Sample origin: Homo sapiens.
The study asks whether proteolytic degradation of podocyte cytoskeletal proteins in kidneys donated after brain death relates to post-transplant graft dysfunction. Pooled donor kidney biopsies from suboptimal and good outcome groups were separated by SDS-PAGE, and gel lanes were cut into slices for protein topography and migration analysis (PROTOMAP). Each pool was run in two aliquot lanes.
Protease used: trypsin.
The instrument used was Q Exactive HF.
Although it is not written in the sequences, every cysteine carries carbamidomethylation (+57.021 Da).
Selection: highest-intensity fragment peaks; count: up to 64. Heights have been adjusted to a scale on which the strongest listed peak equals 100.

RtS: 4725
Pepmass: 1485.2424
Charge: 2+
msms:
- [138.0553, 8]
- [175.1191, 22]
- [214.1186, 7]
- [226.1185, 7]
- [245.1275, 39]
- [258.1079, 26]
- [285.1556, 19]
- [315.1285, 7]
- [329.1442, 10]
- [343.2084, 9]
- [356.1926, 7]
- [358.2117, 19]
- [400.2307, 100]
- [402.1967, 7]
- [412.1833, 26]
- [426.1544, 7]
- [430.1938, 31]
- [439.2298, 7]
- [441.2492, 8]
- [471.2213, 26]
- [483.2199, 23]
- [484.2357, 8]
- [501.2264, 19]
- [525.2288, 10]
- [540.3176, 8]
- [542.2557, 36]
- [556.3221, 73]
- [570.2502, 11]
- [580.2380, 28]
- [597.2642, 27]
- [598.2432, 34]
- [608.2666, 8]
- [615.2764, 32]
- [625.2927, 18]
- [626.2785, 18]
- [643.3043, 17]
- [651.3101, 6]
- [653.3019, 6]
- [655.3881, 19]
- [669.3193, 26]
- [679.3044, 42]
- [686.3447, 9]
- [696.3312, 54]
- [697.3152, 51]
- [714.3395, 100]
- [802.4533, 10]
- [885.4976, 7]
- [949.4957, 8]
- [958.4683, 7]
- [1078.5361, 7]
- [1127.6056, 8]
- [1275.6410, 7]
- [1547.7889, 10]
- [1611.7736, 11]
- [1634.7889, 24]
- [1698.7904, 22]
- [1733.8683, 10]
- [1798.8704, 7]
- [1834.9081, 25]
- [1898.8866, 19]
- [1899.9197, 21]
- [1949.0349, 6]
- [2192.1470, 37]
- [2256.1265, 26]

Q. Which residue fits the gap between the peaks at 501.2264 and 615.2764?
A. The gap is 114.0500, which matches asparagine (N), residue mass 114.0429.

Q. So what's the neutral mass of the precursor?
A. 2968.470 Da = 2 × (m/z − 1.00728).

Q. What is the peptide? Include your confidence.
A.
- ATAGEANVPFITVSGSEFLEM(+15.99)FVGVGPAR, confident

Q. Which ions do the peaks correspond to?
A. 175.1191 = y1 | 343.2084 = y3 | 400.2307 = y4 | 556.3221 = y6 | 655.3881 = y7 | 802.4533 = y8 | 949.4957 = y9 | 1078.5361 = y10 | 1611.7736 = y15 | 1698.7904 = y16 | 2256.1265 = y21 | 430.1938 = b5 | 501.2264 = b6 | 615.2764 = b7 | 714.3395 = b8 | 958.4683 = b10 | 885.4976 = y9-64 | 1547.7889 = y15-64 | 2192.1470 = y21-64 | 226.1185 = b3-18 | 412.1833 = b5-18 | 483.2199 = b6-18 | 597.2642 = b7-18 | 598.2432 = b7-17 | 696.3312 = b8-18 | 697.3152 = b8-17 | 402.1967 = a5 | 686.3447 = a8 | 214.1186 = internal-NV | 245.1275 = internal-PF | 258.1079 = internal-AGE | 285.1556 = internal-ANV | 315.1285 = internal-EAN | 329.1442 = internal-AGEA | 358.2117 = internal-PFI

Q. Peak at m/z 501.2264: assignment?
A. Assignment for m/z 501.2264: b6, i.e. the first 6 residues (ATAGEA), charge 1+.

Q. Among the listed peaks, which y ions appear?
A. y1, y3, y4, y6, y7, y8, y9, y10, y15, y16 and y21.